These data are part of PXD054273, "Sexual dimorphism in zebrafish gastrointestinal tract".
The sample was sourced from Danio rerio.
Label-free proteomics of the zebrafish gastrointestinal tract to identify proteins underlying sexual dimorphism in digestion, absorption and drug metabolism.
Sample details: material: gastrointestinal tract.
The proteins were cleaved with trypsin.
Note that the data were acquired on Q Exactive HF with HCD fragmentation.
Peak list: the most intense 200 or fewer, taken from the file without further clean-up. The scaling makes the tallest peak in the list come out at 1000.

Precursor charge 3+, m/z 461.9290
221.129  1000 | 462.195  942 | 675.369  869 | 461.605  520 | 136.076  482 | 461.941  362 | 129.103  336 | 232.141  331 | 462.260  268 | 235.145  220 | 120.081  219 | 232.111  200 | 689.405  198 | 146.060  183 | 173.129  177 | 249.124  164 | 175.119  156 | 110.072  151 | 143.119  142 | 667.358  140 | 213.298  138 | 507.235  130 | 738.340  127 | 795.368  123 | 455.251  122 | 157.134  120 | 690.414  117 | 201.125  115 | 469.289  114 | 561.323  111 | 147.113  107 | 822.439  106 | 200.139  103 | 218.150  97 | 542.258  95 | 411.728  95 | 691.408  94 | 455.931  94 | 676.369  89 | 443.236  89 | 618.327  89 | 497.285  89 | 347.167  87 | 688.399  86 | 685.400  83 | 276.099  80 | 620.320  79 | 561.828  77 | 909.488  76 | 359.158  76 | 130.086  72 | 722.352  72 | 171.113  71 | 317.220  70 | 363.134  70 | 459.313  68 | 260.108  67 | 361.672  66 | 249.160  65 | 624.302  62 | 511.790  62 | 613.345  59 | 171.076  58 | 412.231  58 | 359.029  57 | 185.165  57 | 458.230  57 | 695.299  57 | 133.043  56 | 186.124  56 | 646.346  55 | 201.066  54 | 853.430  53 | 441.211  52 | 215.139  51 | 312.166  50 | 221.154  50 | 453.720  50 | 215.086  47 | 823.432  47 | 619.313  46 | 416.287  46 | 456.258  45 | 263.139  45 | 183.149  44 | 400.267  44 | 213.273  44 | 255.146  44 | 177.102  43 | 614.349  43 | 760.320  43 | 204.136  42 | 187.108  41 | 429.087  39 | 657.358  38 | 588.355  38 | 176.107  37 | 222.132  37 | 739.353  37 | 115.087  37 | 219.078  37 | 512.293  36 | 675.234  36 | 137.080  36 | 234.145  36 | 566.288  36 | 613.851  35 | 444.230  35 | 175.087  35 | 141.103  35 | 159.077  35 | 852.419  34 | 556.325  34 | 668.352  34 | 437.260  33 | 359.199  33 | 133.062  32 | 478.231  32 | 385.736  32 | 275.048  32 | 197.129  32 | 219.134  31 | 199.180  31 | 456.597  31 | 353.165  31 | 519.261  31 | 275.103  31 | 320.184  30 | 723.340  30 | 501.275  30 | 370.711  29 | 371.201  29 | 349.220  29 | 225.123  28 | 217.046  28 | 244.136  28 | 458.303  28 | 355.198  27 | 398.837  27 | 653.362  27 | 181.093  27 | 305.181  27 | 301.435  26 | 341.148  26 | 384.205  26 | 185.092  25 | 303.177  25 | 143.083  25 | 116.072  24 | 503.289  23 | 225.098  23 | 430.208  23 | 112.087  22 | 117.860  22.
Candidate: YVVISHGLDKPR
Match confidence: 99%
PTMs: none
Molecular formula: C63H102N18O17
Theoretical neutral mass: 1382.7670 Da
Source protein: Low-density lipoprotein receptor-related protein 1 isoform X1 (lrp1ab, A0A8M9PTJ2)
Neutral mass: 1382.765 Da
Stretches of unproven order: Y1-V2, G7-D9, K10-P11
Identified fragments: 136.08 = imm(Y), 235.15 = a2, 175.12 = y1, 110.07 = imm(H), 455.25 = y8^2, 561.32 = y10^2, 411.73 = y7^2, 455.93 = precursor-18^3, 497.29 = y4-18, 685.40 = y6, 561.83 = y10^2 M+1, 909.49 = y8, 511.79 = y9^2, 412.23 = y7^2 M+1, 263.14 = b2, 400.27 = y3, 255.15 = y2-17, 512.29 = y9^2 M+1, 137.08 = imm(Y) M+1, 112.09 = imm(R-17)